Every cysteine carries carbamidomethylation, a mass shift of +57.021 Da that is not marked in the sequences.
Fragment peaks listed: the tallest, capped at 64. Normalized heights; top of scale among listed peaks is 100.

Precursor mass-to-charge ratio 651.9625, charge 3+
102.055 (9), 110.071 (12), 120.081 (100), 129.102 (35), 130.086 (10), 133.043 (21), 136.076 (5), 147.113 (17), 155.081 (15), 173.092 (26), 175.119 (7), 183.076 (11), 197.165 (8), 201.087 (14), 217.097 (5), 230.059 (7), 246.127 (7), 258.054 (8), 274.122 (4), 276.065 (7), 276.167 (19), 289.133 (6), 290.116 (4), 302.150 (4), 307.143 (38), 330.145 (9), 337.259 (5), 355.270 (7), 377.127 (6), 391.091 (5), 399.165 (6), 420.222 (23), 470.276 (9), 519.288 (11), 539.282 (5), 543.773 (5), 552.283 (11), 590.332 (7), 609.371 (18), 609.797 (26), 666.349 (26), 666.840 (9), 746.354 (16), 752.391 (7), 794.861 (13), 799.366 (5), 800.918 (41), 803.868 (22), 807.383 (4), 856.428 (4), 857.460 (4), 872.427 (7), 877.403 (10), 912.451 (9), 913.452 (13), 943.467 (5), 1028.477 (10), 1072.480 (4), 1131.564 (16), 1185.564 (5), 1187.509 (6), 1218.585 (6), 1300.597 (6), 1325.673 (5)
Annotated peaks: 147.113: y1 +K; 307.143: y2 +C; 420.222: y3 +I; 590.332: y5 +GI; 552.283: y9++; 1218.585: y10 +D; 609.797: y10++; 746.354: y12++ +CI; 803.868: y13++ +S(+27.99); 877.403: y14++ +F; 201.087: b2 +EA; 129.102: y1-H2O; 130.086: y1-NH3; 289.133: y2-H2O; 290.116: y2-NH3; 543.773: y9-NH3++; 794.861: y13-H2O++; 183.076: b2-H2O; 330.145: b3-H2O; 102.055: a1; 173.092: a2; 246.127: internal CI-CO; 258.054: internal S(+27.99)C-H2O; 274.122: internal CI; 276.065: internal S(+27.99)C; 120.081: imm F; 133.043: imm C(cam)
Proposed peptide: EAFS(+27.99)CIDQNRDGIICK (0.90)
Calculated mass: 1952.8720 Da | Species: Homo sapiens | Observed mass: 1952.866 Da | Residues whose order the peaks leave open: E1-A2, C5-I6, Q8-D11, G12-I13

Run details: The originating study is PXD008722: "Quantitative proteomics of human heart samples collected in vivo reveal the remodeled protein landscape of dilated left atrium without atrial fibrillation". Species: Homo sapiens. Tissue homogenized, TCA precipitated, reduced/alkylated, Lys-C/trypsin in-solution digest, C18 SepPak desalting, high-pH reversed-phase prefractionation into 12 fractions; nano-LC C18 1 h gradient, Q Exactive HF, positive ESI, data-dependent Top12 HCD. Sample conditions: material: right atrium biopsy; clinical group: mitral valve regurgitation; fraction: 4. Enzymatic digestion was performed using trypsin. How were the ions fragmented? By HCD.